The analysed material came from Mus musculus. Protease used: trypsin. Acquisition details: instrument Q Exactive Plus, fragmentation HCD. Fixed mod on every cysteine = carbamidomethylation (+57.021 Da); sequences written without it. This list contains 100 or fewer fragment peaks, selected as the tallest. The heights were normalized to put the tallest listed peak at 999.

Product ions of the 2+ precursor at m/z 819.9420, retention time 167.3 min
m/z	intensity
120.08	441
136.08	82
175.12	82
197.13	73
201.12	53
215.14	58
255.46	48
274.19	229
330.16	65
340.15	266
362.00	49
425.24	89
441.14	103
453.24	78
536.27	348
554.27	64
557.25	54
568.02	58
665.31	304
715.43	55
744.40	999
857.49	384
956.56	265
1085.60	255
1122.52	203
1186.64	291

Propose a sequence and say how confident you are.
1. (-17.03)-QEVLTEVIPMLEVR (confidence 99%)

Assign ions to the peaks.
y1 175.12; internal-LT-H2O 197.13; internal-LT 215.14; y2 274.19; internal-TEV 330.16; b3 340.15; a4 425.24; b4 453.24; b5-H2O 536.27; b6-H2O 665.31; y6 744.40; y7 857.49; y8 956.56; y9 1085.60; y10 1186.64

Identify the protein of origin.
Syntaxin-binding protein 5 (Stxbp5, Q8K400), residues 534 to 547.